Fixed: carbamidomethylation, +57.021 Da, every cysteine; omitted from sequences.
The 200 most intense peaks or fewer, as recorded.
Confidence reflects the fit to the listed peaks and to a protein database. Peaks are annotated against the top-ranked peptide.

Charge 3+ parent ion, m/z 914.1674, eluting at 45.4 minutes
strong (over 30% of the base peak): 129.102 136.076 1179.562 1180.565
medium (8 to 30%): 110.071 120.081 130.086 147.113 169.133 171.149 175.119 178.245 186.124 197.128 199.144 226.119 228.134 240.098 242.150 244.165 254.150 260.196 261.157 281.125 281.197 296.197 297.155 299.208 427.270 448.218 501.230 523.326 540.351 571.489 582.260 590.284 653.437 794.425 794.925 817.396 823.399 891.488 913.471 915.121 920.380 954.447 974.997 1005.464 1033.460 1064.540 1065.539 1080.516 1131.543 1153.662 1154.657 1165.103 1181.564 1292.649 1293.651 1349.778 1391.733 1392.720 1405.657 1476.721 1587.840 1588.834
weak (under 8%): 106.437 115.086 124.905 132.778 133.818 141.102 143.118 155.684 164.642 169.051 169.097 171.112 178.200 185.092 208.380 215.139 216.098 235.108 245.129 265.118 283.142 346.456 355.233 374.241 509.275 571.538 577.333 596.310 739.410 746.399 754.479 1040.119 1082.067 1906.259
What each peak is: 147.113 (y1); 260.196 (y2); 817.396 (y6); 954.447 (y7); 1179.562 (y9); 590.284 (y9++); 1292.649 (y10); 1391.733 (y11); 1587.840 (y13); 794.425 (y13++); 186.124 (b2); 299.208 (b3); 427.270 (b4); 540.351 (b5); 653.437 (b6); 754.479 (b7); 1153.662 (b11); 577.333 (b11++); 1349.778 (b13); 129.102 (y1-H2O); 130.086 (y1-NH3); 169.097 (b2-NH3); 281.197 (b3-H2O); 141.102 (b3-H2O++); 523.326 (b5-NH3); 143.118 (int GL-CO); 169.133 (int PV-CO); 171.112 (int GL); 171.149 (int VV-CO); 197.128 (int PV); 199.144 (int VV); 215.139 (int IT); 226.119 (int PQ); 228.134 (int LN); 235.108 (int SF); 242.150 (int LQ); 296.197 (int PVV); 355.233 (int LQI); 110.071 (imm H); 120.081 (imm F); 136.076 (imm Y); 794.925 (y13++ iso1); 1154.657 (b11 iso1); 1180.565 (y9 iso1); 1181.564 (y9 iso2); 1293.651 (y10 iso1); 1588.834 (y13 iso1)
Top hit: GKLQIITGLNDPVVLPQHCYSFLK
Confidence in the match: firm
Monoisotopic mass: 2739.4782 Da | Share of listed intensity explained: 63% | Cleavages seen: 14 of 23 | Observed mass: 2739.480 Da

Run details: Sample origin: Prevotella intermedia ATCC 25611 = DSM 20706. Conditions of this sample: strain: ATCC 25611; medium: brain-heart infusion and tryptic soy broth with hemin, vitamin K and cysteine; time: 24 h growth. Digestion was done with trypsin. Data acquired on Orbitrap Fusion Lumos.